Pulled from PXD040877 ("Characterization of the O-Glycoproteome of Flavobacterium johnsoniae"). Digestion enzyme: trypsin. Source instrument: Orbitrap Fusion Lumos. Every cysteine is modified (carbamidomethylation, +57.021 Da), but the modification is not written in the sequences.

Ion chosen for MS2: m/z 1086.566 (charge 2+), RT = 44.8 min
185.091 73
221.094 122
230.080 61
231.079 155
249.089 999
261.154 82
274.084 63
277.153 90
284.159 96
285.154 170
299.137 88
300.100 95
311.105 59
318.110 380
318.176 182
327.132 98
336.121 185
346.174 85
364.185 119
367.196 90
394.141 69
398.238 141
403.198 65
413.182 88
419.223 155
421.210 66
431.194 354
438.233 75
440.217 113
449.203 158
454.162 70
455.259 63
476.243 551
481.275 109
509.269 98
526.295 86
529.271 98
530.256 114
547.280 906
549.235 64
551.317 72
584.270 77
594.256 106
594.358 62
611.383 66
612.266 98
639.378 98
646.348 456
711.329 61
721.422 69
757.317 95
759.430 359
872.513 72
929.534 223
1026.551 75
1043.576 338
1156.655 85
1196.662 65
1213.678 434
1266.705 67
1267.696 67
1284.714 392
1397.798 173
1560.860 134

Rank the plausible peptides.
M(+15.99)TSLYYLAGINGLLVAGTGNK (firm, 99%)

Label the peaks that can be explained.
mz,ion
261.154,y2
318.176,y3
419.223,y4
476.243,y5
547.280,y6
646.348,y7
759.430,y8
872.513,y9
929.534,y10
1043.576,y11
1156.655,y12
1213.678,y13
1284.714,y14
1397.798,y15
1560.860,y16
249.089,b2
336.121,b3
449.203,b4
612.266,b5
529.271,y6-H2O
530.256,y6-NH3
1026.551,y11-NH3
1196.662,y13-NH3
1266.705,y14-H2O
1267.696,y14-NH3
185.091,b2-CH4SO
231.079,b2-H2O
318.110,b3-H2O
431.194,b4-H2O
594.256,b5-H2O
711.329,b6-CH4SO
757.317,b6-H2O
221.094,a2
421.210,a4
584.270,a5
277.153,internal LY
285.154,internal GIN
299.137,internal YY-CO
327.132,internal YY
346.174,internal SLY-H2O
364.185,internal SLY
398.238,internal INGL
440.217,internal LYY

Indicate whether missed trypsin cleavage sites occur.
Missed sites: 0.

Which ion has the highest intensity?
The peak at m/z 249.089 is assigned to b2, which represents the first 2 residues (MT), charge 1+.